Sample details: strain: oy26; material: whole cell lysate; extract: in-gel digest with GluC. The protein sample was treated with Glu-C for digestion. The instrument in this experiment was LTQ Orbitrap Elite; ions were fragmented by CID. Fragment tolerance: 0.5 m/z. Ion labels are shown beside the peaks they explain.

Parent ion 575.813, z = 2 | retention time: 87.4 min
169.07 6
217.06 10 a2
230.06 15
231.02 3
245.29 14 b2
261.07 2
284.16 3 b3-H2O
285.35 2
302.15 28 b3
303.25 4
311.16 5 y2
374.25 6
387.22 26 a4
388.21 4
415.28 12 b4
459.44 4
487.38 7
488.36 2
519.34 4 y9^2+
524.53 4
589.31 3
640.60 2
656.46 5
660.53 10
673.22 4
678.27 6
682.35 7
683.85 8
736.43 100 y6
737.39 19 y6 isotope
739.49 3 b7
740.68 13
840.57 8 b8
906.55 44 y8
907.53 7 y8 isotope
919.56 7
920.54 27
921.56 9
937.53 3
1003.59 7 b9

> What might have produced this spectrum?
LMGLPKVTYE
Match probability: 99%

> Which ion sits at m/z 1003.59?
m/z 1003.59 is assigned as b9, that is, the first 9 residues (LMGLPKVTY), charge 1+.

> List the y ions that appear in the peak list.
y2, y6, y8 and y9.

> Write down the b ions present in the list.
b2, b3, b4, b7, b8 and b9.

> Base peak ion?
The identity of the m/z 736.43 peak is y6: the last 6 residues (PKVTYE), charge 1+.